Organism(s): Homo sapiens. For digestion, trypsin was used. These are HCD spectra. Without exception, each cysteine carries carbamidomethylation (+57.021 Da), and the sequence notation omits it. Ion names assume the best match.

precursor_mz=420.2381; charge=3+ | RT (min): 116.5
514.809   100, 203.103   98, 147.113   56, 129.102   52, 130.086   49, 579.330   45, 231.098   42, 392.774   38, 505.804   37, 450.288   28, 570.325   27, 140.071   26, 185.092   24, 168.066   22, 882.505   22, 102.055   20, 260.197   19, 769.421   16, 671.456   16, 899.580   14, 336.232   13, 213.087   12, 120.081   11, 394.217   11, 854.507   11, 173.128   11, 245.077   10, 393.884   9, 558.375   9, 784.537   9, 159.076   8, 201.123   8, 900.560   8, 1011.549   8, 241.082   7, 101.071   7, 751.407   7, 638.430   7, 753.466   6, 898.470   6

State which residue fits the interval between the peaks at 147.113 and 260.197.
The peaks are 113.084 apart, matching leucine or isoleucine (L/I) with residue mass 113.084.

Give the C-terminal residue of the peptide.
Lysine, i.e. K.

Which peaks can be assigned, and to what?
y1 +K at 147.11, y2 +L at 260.20, y5 +RAA at 558.38, y6 +L at 671.46, y6(2+) at 336.23, y7 +I at 784.54, y7(2+) at 392.77, y8(2+) +D at 450.29, y9(2+) +E at 514.81, y10(2+) +E at 579.33, b2 +TE at 231.10, y1-H2O at 129.10, y1-NH3 at 130.09, y9-H2O(2+) at 505.80, y10-H2O(2+) at 570.33, b2-H2O at 213.09, a2 at 203.10, int. ED at 245.08, imm E at 102.06

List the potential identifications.
TEEDILRAALK 99%

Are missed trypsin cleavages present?
1, located after R7.

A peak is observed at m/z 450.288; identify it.
m/z 450.288 represents y8(2+), namely the last 8 residues (DILRAALK), charge 2+.